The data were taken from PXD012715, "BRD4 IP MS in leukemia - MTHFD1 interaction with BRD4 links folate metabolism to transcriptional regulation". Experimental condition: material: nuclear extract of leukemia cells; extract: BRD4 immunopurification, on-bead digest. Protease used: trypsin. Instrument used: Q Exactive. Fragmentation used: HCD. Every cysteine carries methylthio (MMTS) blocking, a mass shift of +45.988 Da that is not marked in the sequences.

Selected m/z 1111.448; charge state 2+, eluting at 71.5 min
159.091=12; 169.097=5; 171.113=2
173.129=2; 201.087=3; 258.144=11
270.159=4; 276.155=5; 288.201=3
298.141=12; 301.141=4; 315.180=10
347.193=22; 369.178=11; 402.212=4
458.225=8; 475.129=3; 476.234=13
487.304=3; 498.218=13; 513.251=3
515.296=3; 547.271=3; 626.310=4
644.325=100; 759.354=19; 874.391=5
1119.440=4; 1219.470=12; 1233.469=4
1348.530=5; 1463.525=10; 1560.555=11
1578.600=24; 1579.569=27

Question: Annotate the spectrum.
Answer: 276.155 y2, 347.193 y3, 476.234 y4, 547.271 y5, 644.325 y6, 1233.469 y11, 315.180 b2, 402.212 b3, 515.296 b4, 874.391 b7, 1219.470 b10, 1348.530 b11, 1463.525 b12, 258.144 y2-H2O, 458.225 y4-H2O, 626.310 y6-H2O, 1560.555 b13-H2O, 487.304 a4, 169.097 int PA, 201.087 int AE, 298.141 int PAE, 369.178 int PAEA, 475.129 int EDDD, 498.218 int PAEAE, 159.091 immonium W

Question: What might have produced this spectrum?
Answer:
#1 KWSLEDDDDDEDDPAEAEK [very strong]

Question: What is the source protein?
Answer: Probable ATP-dependent RNA helicase DDX46 (DDX46, Q7L014), residues 197 to 215.

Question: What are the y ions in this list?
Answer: y2, y3, y4, y5, y6 and y11.